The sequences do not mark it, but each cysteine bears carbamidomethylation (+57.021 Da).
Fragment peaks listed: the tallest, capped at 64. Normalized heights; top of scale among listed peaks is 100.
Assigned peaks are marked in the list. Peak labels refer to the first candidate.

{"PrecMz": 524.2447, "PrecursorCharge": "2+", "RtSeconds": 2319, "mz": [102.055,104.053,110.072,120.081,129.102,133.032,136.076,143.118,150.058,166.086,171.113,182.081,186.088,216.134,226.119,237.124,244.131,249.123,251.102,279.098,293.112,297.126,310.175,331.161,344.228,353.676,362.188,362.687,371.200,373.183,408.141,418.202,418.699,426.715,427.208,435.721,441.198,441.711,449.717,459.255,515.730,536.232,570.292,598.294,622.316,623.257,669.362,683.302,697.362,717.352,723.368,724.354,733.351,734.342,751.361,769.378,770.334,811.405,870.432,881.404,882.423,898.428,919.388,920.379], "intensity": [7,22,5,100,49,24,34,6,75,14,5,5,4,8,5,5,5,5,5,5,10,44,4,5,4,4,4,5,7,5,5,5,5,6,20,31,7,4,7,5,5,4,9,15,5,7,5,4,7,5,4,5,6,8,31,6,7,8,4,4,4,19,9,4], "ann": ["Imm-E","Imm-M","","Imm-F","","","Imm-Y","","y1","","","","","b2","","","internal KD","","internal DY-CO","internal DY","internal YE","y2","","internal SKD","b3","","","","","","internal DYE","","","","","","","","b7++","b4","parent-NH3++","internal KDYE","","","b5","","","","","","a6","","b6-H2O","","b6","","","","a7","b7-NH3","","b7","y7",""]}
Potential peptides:
  KSKDYEFM	very high, 99%
Calculated mass: 1046.4743 Da | Explained intensity: 57% | Bond coverage: 7 of 7 | Source protein: Creatine kinase B-type (CKB, P12277) | Organism: Homo sapiens | Termini: one end was not made by the enzyme | Residues the ladder does not order: none

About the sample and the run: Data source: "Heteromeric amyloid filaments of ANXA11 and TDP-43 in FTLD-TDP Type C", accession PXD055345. The sample is from Homo sapiens. Experimental condition: material: prefrontal cortex, sarkosyl-insoluble filament extract; clinical group: FTLD-TDP type C; extract: sarkosyl-insoluble, chymotrypsin digest; fraction: 1. For digestion, chymotrypsin was used. MS2 spectra: HCD, acquired on Q Exactive Plus.